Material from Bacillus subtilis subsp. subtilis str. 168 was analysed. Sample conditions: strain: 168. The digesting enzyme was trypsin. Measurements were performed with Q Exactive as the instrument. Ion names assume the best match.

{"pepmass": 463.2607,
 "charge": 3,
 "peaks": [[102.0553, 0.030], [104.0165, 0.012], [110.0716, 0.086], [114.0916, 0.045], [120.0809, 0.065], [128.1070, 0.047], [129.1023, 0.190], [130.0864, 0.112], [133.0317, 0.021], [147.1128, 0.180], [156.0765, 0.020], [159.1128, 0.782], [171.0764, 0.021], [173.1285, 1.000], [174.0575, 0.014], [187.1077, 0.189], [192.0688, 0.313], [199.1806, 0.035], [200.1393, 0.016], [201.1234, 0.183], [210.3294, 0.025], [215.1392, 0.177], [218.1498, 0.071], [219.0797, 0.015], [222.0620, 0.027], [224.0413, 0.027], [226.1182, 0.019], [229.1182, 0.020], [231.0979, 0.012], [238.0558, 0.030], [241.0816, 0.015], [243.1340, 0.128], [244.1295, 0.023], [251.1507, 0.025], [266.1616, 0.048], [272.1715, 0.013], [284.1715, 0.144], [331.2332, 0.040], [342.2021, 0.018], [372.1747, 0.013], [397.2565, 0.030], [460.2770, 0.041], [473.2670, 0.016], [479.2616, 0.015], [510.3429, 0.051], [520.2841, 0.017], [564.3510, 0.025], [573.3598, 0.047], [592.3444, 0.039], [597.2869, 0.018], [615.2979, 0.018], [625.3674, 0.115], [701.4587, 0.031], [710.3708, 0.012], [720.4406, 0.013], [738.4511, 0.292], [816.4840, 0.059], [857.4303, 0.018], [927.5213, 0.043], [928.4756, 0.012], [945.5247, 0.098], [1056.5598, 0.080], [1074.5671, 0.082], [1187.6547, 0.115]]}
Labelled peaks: 147.1128 y1 +K | 218.1498 y2 +A | 331.2332 y3 +L | 460.2770 y4 +E | 573.3598 y5 +I | 701.4587 y6 +K | 816.4840 y7 +D | 945.5247 y8 +E | 473.2670 y8 2+ | 1074.5671 y9 +E | 1187.6547 y10 +L | 201.1234 b2 +SL | 129.1023 y1-H2O | 130.0864 y1-NH3 | 200.1393 y2-H2O | 927.5213 y8-H2O | 1056.5598 y9-H2O | 173.1285 a2 | 372.1747 int LEE | 102.0553 imm. E
Ranking: {"SLLEEDKIELAK": "confident, 99%"}
Modified residues: none
Intensity explained: 44%
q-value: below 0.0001
Organism: Bacillus subtilis